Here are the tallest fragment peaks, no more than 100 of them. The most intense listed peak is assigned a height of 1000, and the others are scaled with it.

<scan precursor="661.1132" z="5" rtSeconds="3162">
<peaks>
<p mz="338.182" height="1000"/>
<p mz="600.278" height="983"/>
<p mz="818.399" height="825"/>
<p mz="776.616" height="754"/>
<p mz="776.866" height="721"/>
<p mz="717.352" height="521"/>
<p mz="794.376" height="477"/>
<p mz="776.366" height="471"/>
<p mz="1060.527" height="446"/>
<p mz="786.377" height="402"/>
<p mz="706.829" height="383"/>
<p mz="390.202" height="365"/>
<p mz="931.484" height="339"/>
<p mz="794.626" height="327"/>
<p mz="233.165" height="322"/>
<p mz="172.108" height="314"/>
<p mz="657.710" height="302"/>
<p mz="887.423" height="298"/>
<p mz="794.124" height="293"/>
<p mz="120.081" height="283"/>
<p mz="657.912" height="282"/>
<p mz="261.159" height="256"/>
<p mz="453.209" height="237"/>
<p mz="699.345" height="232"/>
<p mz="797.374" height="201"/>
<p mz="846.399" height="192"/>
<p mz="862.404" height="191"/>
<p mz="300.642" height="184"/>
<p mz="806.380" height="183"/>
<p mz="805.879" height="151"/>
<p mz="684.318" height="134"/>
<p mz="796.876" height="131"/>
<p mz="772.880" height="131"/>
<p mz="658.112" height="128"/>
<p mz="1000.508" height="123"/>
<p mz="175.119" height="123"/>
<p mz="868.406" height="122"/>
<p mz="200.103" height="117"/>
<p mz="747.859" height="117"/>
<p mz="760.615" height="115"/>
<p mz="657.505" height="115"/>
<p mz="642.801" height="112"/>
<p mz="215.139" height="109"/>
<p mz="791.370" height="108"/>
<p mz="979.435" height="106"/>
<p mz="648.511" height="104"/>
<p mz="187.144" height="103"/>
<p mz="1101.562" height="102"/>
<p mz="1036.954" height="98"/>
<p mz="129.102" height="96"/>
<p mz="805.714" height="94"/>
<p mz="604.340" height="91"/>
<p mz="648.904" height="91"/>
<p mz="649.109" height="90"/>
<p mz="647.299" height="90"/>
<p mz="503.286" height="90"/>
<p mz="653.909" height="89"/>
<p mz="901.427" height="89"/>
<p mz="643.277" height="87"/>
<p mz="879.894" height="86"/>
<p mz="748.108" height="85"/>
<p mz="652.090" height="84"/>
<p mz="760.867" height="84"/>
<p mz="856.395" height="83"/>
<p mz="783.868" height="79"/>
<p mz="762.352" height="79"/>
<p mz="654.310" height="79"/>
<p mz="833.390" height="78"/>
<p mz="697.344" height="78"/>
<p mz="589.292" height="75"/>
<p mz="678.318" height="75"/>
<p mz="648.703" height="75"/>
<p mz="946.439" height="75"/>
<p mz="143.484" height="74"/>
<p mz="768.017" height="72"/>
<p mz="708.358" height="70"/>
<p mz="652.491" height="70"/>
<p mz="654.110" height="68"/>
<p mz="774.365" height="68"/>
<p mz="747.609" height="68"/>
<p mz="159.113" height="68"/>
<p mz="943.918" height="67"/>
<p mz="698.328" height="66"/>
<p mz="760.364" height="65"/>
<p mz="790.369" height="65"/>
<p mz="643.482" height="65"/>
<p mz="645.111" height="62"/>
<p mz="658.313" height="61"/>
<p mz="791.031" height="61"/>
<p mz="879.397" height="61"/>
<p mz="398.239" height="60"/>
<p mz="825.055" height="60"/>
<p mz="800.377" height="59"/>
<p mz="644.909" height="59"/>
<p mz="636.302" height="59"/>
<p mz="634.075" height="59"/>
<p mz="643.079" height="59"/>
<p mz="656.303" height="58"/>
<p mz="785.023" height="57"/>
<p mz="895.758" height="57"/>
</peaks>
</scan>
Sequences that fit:
1. (cam)-AADDRNETGRPATPTM(ox)EADKTLTSVFDYR [tentative]
2. AADDRNE(cam)TGRPATPTM(ox)EADKTLTSVFDYR [speculative]
Fragment ions, taking the likeliest candidate:
- y1, 175.12
- y2, 338.18
- y3, 453.21
- y4, 600.28
- y4 2+, 300.64
- y5, 699.35
- y6, 786.38
- y7, 887.42
- y8, 1000.51
- y9, 1101.56
- y12 2+, 708.36
- y13 2+, 772.88
- y14 2+, 846.40
- b2, 200.10
- b12 2+, 656.30
- b13 2+, 706.83
- b15 2+, 805.88
- b16 2+, 879.40
- b17 2+, 943.92
- b18 2+, 979.44
- b19 2+, 1036.95
- b21 3+, 768.02
- b22 3+, 805.71
- b24 3+, 868.41
- b25 3+, 901.43
- b12-H2O 2+, 647.30
- b15-H2O 2+, 796.88
- a2, 172.11
- parent-H2O 5+, 657.51
- parent-NH3 5+, 657.71
- imm. F, 120.08
- parent-NH3 5+ M+1, 657.91
- parent-NH3 5+ M+2, 658.11
- parent-NH3 5+ M+3, 658.31
- b15-H2O 2+ M+1, 797.37
- b15 2+ M+1, 806.38
- b16 2+ M+1, 879.89

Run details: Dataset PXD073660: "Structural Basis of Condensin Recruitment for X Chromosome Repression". The sample was obtained from Caenorhabditis elegans. Sample conditions: treatment: BS3 cross-linking; dose: 0.5 mM BS3; extract: in-gel trypsin digest of cross-linked bands. Proteins were subjected to digestion with trypsin. Analysis was carried out on Orbitrap Ascend.